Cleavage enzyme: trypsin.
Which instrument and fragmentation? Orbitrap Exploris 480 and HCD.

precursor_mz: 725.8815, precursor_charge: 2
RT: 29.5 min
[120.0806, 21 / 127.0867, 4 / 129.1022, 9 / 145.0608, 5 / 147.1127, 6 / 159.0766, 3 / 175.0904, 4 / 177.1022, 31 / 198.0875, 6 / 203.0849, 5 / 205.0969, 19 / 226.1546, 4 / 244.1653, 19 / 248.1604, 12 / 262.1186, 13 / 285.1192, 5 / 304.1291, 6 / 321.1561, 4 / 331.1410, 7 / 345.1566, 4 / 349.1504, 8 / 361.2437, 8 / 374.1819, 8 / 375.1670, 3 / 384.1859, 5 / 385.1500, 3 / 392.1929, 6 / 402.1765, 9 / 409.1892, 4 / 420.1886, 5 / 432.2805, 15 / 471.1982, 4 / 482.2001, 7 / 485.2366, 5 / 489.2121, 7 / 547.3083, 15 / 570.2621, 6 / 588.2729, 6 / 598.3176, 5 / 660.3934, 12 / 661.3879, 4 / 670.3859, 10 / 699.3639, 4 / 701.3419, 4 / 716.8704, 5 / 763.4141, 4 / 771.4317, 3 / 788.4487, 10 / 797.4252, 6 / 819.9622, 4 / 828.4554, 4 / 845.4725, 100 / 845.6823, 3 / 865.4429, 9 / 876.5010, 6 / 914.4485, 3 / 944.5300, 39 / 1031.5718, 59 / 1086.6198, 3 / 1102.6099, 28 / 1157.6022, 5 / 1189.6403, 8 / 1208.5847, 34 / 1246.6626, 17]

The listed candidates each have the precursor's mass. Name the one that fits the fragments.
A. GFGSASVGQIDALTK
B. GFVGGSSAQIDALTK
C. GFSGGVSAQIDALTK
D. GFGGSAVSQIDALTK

Answer: A
Match counts for b and y ions: 16 for A, 9 for B, 11 for C and 11 for D.

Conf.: firm, 99%
Peak annotations:
147.1127 y(1)+
248.1604 y(2)+
361.2437 y(3)+
432.2805 y(4)+
547.3083 y(5)+
660.3934 y(6)+
788.4487 y(7)+
845.4725 y(8)+
1031.5718 y(10)+
1102.6099 y(11)+
1189.6403 y(12)+
1246.6626 y(13)+
205.0969 b(2)+
262.1186 b(3)+
349.1504 b(4)+
420.1886 b(5)+
129.1022 y(1)-H2O+
331.1410 b(4)-H2O+
402.1765 b(5)-H2O+
489.2121 b(6)-H2O+
588.2729 b(7)-H2O+
177.1022 a(2)+
321.1561 a(4)+
392.1929 a(5)+
716.8704 p-H2O++
145.0608 GS internal
159.0766 SA internal
120.0806 immonium F
Likely also present: FFNVFGPRQDPK [z=2] - y(2)+ 244.1653, b(3)+ 409.1892, y(7)+ 797.4252, y(10)+ 1157.6022, b(10)+ 1208.5847